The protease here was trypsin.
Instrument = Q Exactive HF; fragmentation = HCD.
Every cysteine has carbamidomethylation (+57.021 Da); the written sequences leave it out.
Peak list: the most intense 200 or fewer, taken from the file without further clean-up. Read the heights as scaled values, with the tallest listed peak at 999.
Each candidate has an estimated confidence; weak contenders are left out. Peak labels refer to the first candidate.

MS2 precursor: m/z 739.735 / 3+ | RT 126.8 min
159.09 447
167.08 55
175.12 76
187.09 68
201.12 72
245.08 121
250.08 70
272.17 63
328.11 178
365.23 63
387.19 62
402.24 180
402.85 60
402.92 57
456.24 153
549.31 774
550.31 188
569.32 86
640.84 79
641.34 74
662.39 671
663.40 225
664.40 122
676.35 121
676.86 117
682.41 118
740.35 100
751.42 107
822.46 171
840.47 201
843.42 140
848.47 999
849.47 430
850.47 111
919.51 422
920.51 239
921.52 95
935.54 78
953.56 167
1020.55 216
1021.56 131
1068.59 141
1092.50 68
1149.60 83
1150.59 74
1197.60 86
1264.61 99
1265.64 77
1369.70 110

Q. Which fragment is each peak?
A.
y1 +R: 175.12
y3 +NL: 402.24
y4 +F: 549.31
y5 +L: 662.39
y6 +W: 848.47
y7 +A: 919.51
y8 +T: 1020.55
y9 +E: 1149.60
y10 +D: 1264.61
b5: 456.24
b6 +L: 569.32
b7 +L: 682.41
b9 +SA: 840.47
b10 +L: 953.56
b11 +D: 1068.59
b14 +ETA: 1369.70
b8-18: 751.42
b9-18: 822.46
b10-18: 935.54
a3: 272.17
int LS: 201.12
int DE: 245.08
int SALD: 387.19
W immonium: 159.09
y4 isotope: 550.31
y5 isotope: 663.40
y5 2nd isotope: 664.40
y6 isotope: 849.47
y6 2nd isotope: 850.47
y7 isotope: 920.51
y7 2nd isotope: 921.52
y8 isotope: 1021.56

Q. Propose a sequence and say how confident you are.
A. {"TPTGVLLSALDETAWLFNLR": 0.99}

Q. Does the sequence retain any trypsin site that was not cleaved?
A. Zero missed sites.

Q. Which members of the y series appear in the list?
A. y1, y3, y4, y5, y6, y7, y8, y9 and y10.